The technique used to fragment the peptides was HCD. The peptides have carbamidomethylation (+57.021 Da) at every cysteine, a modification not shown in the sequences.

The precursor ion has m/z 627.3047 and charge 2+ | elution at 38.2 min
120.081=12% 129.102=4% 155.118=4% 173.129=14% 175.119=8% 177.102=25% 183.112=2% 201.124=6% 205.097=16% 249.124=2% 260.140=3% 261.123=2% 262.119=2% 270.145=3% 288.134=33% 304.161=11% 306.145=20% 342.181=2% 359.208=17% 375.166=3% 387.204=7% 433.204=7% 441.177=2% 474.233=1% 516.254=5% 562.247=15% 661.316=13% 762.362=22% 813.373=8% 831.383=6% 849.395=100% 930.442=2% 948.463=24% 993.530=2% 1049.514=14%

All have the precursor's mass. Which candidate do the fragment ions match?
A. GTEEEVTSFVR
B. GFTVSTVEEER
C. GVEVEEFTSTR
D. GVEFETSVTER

Option B.

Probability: 99%
Peak labels: 849.395 [y7], 288.134 [b3-H2O], 177.102 [a2], 948.463 [y8], 762.362 [y6], 306.145 [b3], 205.097 [b2], 562.247 [y4], 173.129 [TV-CO internal], 1049.514 [y9], 661.316 [y5], 120.081 [immonium F], 304.161 [y2], 175.119 [y1], 387.204 [b4-H2O], 433.204 [y3], 201.124 [TV internal], 831.383 [y7-H2O], 516.254 [y9-H2O^2], 249.124 [FT internal], 183.112 [TV-H2O internal], 474.233 [b5-H2O]